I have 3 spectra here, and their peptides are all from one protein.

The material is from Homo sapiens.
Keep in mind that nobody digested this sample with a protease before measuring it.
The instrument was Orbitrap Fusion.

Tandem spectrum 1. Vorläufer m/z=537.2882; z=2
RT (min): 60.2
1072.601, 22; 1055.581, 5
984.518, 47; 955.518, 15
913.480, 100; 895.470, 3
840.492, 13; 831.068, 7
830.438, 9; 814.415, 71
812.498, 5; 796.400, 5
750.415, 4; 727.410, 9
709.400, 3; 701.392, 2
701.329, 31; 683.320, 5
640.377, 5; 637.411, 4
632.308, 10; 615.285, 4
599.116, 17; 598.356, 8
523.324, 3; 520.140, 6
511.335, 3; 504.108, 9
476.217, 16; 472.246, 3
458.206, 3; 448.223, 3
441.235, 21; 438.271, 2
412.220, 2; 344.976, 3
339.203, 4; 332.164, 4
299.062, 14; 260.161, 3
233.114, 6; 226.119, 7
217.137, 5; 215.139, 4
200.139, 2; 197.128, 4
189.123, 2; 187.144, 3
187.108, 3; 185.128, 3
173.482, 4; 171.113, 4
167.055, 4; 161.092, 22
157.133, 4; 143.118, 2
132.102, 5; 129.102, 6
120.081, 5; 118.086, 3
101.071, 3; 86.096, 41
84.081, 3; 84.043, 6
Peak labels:
161.092 y2
260.161 y3
598.356 y6
185.128 b2
332.164 b3
476.217 b5
701.329 b7
814.415 b8
913.480 b9
984.518 b10
412.220 b5-CH4SO
458.206 b5-H2O
683.320 b7-H2O
750.415 b8-CH4SO
796.400 b8-H2O
895.470 b9-H2O
157.133 a2
448.223 a5
143.118 internal-VA-CO
171.113 internal-VA
226.119 internal-PQ
339.203 internal-PQL
438.271 internal-PQLV
84.043 Imm-Q-NH3
86.096 Imm-L/I
101.071 Imm-Q
Possible peptides:
#1 ALM(ox)GSPQLVAA 0.99

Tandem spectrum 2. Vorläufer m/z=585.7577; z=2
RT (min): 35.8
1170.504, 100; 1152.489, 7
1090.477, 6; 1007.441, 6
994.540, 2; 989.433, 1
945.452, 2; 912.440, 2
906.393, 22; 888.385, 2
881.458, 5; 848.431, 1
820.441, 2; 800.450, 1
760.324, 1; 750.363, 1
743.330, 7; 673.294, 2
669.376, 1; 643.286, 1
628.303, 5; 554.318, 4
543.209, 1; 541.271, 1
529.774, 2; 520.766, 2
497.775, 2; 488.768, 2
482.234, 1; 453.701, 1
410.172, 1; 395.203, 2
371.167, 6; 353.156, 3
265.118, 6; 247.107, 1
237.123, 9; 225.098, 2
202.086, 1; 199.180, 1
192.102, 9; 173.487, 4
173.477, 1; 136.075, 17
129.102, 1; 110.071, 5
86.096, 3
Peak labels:
371.167 y4
541.271 y6
628.303 y7
743.330 y8
906.393 y9
453.701 y9 2+
1007.441 y10
265.118 b2
543.209 b4
353.156 y4-H2O
888.385 y9-H2O
989.433 y10-H2O
247.107 b2-H2O
410.172 b3-H2O
237.123 a2
1170.504 parent
395.203 internal-SGIH
86.096 Imm-L/I
110.071 Imm-H
136.075 Imm-Y
Possible peptides:
#1 YTYDSGIHSGA 0.99

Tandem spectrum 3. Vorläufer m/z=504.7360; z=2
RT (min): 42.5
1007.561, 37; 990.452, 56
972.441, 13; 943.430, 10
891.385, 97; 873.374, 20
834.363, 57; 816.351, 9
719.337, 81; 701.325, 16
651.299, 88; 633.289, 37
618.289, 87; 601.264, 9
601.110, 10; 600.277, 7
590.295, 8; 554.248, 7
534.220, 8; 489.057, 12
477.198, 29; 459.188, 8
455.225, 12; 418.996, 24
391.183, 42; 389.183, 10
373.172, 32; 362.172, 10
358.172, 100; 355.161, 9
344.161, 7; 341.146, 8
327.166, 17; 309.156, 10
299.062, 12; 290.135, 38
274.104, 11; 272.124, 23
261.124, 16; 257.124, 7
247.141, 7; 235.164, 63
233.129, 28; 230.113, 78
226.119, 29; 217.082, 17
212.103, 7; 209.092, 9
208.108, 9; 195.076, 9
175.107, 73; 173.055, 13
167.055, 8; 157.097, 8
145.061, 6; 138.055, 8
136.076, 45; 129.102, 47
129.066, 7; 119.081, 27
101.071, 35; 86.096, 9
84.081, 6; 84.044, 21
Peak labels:
175.107 y2
290.135 y3
391.183 y4
554.248 y5
651.299 y6
230.113 b2
358.172 b3
455.225 b4
618.289 b5
719.337 b6
834.363 b7
891.385 b8
157.097 y2-H2O
272.124 y3-H2O
373.172 y4-H2O
633.289 y6-H2O
212.103 b2-H2O
341.146 b3-NH3
600.277 b5-H2O
601.264 b5-NH3
701.325 b6-H2O
816.351 b7-H2O
873.374 b8-H2O
590.295 a5
145.061 internal-DG-CO
173.055 internal-DG
217.082 internal-TD
226.119 internal-QP
233.129 internal-PY-CO
257.124 internal-QQ
261.124 internal-PY
274.104 internal-TDG
344.161 internal-PYT-H2O
362.172 internal-PYT
389.183 internal-QPY
477.198 internal-PYTD
534.220 internal-PYTDG
84.044 Imm-Q-NH3
101.071 Imm-Q
136.076 Imm-Y
Possible peptides:
#1 TQQPYTDGV 0.98

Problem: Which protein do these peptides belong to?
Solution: Junction plakoglobin (JUP, P14923).

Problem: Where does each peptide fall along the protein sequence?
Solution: YTYDSGIHSGA (20-30), ALMGSPQLVAA (178-188), TQQPYTDGV (546-554).

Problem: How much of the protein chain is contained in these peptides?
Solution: Coverage by residue: 31 of 745 (4%).